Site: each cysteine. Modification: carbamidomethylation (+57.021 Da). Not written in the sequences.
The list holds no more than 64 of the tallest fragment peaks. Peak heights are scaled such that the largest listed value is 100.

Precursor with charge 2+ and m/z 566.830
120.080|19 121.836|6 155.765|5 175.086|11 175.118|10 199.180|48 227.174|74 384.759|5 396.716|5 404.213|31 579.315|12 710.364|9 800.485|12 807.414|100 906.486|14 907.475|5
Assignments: 175.118 = y1, 579.315 = y5, 710.364 = y6, 807.414 = y7, 404.213 = y7^2, 906.486 = y8, 227.174 = b2, 199.180 = a2, 120.080 = immonium F
Hits:
  ILVPMSFIGR	99%
Intensity explained: 87% | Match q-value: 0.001 | Source protein: Segment polarity protein dishevelled homolog mig-5 (mig-5, Q22227) | Protein positions: 441-450 | Organism: Caenorhabditis elegans | Order not fixed by the main ion series: S6-G9

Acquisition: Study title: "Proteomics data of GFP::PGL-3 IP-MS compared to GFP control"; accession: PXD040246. The biological source of the sample is Caenorhabditis elegans. The sample was digested using trypsin. Run on Orbitrap Exploris 480, fragmented with HCD.